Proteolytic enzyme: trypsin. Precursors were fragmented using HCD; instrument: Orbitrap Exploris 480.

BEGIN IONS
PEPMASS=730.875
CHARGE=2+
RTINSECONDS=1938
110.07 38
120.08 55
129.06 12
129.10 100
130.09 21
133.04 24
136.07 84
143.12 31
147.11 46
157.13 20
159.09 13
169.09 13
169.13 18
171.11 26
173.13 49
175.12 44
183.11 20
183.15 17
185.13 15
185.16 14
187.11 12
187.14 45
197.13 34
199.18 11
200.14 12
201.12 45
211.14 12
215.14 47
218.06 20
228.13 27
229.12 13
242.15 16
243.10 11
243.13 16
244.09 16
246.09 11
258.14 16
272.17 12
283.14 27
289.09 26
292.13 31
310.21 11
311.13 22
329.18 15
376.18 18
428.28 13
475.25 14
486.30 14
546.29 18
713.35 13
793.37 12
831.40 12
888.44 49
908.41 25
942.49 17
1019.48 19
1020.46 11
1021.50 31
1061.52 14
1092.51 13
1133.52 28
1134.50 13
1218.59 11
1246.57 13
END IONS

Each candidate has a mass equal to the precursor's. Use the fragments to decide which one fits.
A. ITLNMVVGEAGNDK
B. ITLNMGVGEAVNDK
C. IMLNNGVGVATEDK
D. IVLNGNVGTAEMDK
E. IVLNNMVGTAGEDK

B - ITLNMGVGEAVNDK. For the b and y ions, the match counts are 6 for A, 8 for B, 1 for C, 1 for D and 2 for E.

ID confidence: near certain
Fragment matches:
- y1 +K, 147.11
- y3 +ND, 376.18
- y4 +V, 475.25
- y5 +A, 546.29
- y9, 888.44
- y10 +M, 1019.48
- y11 +N, 1133.52
- b2 +IT, 215.14
- y1-H2O, 129.10
- y1-NH3, 130.09
- b2-H2O, 197.13
- b3-H2O, 310.21
- a2, 187.14
- TLN internal, 329.18